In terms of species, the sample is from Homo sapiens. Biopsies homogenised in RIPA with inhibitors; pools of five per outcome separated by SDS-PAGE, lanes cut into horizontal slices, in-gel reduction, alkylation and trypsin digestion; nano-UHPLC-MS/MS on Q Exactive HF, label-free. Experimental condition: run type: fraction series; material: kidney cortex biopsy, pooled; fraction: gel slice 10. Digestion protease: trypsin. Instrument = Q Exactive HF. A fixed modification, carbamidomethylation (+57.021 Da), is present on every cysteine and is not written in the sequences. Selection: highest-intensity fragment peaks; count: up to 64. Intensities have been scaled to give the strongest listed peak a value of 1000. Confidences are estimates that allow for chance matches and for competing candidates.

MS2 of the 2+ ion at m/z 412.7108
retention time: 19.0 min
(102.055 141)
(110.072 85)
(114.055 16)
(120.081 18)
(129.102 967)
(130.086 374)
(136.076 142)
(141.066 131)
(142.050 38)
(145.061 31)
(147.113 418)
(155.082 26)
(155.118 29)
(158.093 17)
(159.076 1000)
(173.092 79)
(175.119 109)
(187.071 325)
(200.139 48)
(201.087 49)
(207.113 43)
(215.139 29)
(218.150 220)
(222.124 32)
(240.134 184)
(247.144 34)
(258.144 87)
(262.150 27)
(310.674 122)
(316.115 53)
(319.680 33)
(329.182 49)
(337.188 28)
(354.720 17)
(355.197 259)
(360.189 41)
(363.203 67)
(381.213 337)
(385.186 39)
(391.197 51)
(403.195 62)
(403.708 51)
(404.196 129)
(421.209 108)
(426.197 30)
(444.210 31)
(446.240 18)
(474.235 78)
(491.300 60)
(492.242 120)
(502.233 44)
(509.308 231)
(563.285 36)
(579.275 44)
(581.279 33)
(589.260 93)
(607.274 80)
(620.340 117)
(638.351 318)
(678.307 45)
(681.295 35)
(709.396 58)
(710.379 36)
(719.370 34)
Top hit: DAEKYAK (firm)
Mods: none
Mass error: -0.6 ppm
Share of listed intensity explained: 85%
Bonds covered: 6 of 6
Source protein: Heat shock protein 75 kDa, mitochondrial (TRAP1, Q12931)
Position in protein: 433-439
Protein's organism: Homo sapiens
Observed mass: 823.407 Da
Order not fixed by the main ion series: none
Marked peaks: 147.11 [y1 +K], 218.15 [y2 +A], 381.21 [y3 +Y], 509.31 [y4 +K], 638.35 [y5 +E], 319.68 [y5^2], 709.40 [y6 +A], 355.20 [y6^2], 187.07 [b2 +DA], 316.12 [b3 +E], 444.21 [b4 +K], 607.27 [b5 +Y], 678.31 [b6 +A], 129.10 [y1-H2O], 130.09 [y1-NH3], 200.14 [y2-H2O], 363.20 [y3-H2O], 491.30 [y4-H2O], 620.34 [y5-H2O], 310.67 [y5-H2O^2], 426.20 [b4-H2O], 589.26 [b5-H2O], 159.08 [a2], 579.28 [a5], 403.71 [precursor-H2O^2], 404.20 [precursor-NH3^2], 173.09 [AE-CO internal], 201.09 [AE internal], 240.13 [EK-H2O internal], 258.14 [EK internal], 329.18 [AEK internal], 403.20 [EKY-H2O internal], 421.21 [EKY internal], 492.24 [AEKY internal], 102.06 [immonium E], 136.08 [immonium Y]